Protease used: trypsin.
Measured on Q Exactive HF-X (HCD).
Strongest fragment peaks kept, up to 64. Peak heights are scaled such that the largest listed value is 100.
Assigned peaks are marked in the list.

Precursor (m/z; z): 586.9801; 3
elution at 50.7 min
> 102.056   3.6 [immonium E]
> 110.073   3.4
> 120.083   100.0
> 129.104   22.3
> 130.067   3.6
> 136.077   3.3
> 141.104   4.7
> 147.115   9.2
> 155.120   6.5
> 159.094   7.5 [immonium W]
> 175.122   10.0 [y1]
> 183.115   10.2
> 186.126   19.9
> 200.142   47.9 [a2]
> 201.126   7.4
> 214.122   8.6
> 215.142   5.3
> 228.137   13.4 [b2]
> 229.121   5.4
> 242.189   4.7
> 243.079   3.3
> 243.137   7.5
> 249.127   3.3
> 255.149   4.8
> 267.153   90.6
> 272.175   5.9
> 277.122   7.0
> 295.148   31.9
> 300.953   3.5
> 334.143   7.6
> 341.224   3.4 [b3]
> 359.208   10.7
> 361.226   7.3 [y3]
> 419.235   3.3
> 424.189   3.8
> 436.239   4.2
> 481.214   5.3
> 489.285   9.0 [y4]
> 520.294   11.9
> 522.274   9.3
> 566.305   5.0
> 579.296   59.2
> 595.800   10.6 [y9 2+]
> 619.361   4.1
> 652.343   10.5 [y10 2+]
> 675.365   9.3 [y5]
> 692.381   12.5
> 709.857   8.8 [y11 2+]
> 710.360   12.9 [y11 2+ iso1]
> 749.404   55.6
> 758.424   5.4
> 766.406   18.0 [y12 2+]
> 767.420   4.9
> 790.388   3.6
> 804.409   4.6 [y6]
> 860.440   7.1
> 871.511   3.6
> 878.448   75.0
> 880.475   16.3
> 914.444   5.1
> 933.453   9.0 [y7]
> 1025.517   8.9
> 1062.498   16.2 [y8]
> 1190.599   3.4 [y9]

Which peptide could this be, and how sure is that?
NLLDLKEEEWQSVR
Confidence: high, 99%
Probably co-isolated: FFEGLGYSPR, 2+, precursor 586.80. Ions: y2 272.175, b2 295.148, y3 359.208, b3 424.189, b4 481.214, y4 522.274, y5 579.296, y6 692.381, y7 749.404, y8 878.448, y9 1025.517